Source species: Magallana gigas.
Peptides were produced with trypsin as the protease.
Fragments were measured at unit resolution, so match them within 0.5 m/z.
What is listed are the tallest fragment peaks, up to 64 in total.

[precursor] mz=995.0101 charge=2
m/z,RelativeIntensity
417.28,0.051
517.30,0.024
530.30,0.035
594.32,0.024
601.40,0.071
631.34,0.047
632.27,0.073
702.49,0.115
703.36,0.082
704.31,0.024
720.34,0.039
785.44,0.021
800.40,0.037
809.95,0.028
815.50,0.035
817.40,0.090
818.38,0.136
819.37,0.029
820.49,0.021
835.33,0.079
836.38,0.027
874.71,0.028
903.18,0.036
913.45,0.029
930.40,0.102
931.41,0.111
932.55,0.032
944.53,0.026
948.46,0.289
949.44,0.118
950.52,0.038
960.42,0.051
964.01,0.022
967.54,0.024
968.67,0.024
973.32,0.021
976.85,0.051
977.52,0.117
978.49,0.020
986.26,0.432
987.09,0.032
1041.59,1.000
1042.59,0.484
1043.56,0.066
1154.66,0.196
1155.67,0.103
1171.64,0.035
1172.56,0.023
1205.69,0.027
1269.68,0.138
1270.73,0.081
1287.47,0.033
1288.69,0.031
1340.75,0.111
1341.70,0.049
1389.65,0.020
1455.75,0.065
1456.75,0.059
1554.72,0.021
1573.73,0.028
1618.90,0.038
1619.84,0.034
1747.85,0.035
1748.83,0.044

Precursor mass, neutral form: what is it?
1988.006 Da = 2 × (m/z − 1.00728).

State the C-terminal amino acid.
R = arginine.

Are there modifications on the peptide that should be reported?
No modifications to list.

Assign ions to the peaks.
{"1041.59": "y_9", "1042.59": "y_9 13C", "986.26": "precursor-H2O(2+)", "948.46": "b_8", "1154.66": "y_10", "1269.68": "y_11", "818.38": "b_7-NH3", "949.44": "b_8 13C", "702.49": "y_6", "931.41": "b_8-NH3", "1340.75": "y_12", "1155.67": "y_10 13C", "930.40": "b_8-H2O", "817.40": "b_7-H2O", "1270.73": "y_11 13C", "835.33": "b_7", "632.27": "b_5-NH3", "601.40": "y_5", "1455.75": "y_13", "1456.75": "y_13 13C", "417.28": "y_3", "1341.70": "y_12 13C", "631.34": "b_5-H2O", "1748.83": "y_15 13C", "720.34": "b_6", "1618.90": "y_14", "530.30": "y_4", "815.50": "y_7", "1747.85": "y_15", "1619.84": "y_14 13C", "1287.47": "b_11", "932.55": "b_8-NH3 13C", "819.37": "b_7-NH3 13C", "809.95": "y_14(2+)", "836.38": "b_7 13C", "944.53": "y_8", "517.30": "b_4-NH3", "1554.72": "b_14-H2O"}

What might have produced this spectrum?
QIEYDADLPELTAIIER
Assignment confidence: 99%